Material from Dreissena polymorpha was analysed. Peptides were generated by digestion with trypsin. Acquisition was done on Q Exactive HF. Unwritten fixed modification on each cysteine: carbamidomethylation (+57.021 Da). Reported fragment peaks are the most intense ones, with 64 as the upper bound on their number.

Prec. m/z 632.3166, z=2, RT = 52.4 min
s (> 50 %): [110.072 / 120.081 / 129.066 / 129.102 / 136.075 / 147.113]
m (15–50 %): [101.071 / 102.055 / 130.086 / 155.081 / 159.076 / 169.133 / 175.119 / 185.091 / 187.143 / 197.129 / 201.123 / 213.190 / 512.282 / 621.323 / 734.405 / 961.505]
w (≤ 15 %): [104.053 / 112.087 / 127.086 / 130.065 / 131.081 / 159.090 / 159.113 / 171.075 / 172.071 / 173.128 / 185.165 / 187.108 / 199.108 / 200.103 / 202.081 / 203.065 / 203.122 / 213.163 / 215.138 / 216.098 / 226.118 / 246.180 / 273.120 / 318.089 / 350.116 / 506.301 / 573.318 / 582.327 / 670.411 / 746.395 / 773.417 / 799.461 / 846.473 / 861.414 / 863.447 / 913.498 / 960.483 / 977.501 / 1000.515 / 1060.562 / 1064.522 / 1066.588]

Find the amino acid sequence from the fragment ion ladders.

Precursor m/z 632.3166, charge 2+, neutral mass 1262.619 Da.

For the y series, read from the C-terminus and start from water plus a proton (19.018):
y1 147.113: +128.095 = K
y2 246.180: +99.067 = V
y4 506.301: +260.121 = perhaps L/I + M(+15.99), or P + Y (order unknown)
y5 621.323: +115.022 = D
y6 734.405: +113.082 = L/I
y7 863.447: +129.042 = E
y8 977.501: +114.054 = N
y9 1064.522: +87.021 = S
From the final y ion to the whole peptide (MH+): 199.10 = perhaps A + Q (order unknown)

Start at 1.007 (a proton) and follow the b series from the N-terminus:
b 129.066: +128.059 = perhaps Q, or A + G (order unknown)
b 200.103: +71.037 = A

The steps fix [128.059]ASNELD[260.121]VK, where a mass stands for residues that they leave open. L stands for leucine or isoleucine, which have the same mass.

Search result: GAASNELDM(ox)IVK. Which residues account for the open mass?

GA accounts for the 128.059 gap (calc. 128.059).
M(ox)I accounts for the 260.121 gap (calc. 260.119).
Its calculated mass is 1262.618 Da, and the precursor gives 1262.619.

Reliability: 0.99
Peaks accounted for: 147.113 = y1, 246.180 = y2, 506.301 = y4, 621.323 = y5, 734.405 = y6, 863.447 = y7, 977.501 = y8, 1064.522 = y9, 129.066 = b2, 200.103 = b3, 129.102 = y1-H2O, 130.086 = y1-NH3, 670.411 = y6-CH4SO, 913.498 = y8-CH4SO, 960.483 = y8-NH3, 101.071 = a2, 273.120 = internal ASN, 102.055 = imm. E, 104.053 = imm. M